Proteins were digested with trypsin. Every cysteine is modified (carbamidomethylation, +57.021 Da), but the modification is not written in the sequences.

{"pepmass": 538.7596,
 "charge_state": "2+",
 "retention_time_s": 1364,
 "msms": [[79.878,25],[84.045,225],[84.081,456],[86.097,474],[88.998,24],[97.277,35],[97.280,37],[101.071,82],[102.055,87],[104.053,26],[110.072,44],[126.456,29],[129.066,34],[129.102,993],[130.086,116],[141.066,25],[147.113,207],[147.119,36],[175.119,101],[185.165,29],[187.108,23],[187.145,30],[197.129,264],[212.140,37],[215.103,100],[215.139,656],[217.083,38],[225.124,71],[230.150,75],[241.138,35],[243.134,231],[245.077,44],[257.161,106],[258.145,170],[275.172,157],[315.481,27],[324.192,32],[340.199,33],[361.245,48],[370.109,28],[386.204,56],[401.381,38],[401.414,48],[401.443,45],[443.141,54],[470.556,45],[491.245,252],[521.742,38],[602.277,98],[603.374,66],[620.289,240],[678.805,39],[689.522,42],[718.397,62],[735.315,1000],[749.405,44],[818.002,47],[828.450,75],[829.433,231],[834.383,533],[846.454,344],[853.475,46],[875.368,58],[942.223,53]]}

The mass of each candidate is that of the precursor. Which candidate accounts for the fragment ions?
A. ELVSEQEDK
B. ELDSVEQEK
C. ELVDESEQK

C
Count the b and y ions that match: 4 for A, 3 for B and 7 for C.

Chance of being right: 99%
Fragment ions: 147.11 = y1 +K | 275.17 = y2 +Q | 491.25 = y4 +SE | 620.29 = y5 +E | 735.32 = y6 +D | 834.38 = y7 +V | 243.13 = b2 +EL | 129.10 = y1-H2O | 130.09 = y1-NH3 | 257.16 = y2-H2O | 258.15 = y2-NH3 | 386.20 = y3-H2O | 602.28 = y5-H2O | 225.12 = b2-H2O | 324.19 = b3-H2O | 102.06 = a1 | 215.14 = a2 | 187.11 = int. VD-CO | 215.10 = int. VD | 217.08 = int. ES | 245.08 = int. DE | 84.05 = imm E-H2O | 84.08 = imm K-NH3 | 86.10 = imm L/I | 101.07 = imm Q
Probably co-isolated: TKQDLETLK, charge 2, m/z 538.30; its peaks: 230.15 = b2 | 361.25 = y3 | 603.37 = y5 | 718.40 = y6 | 846.45 = y7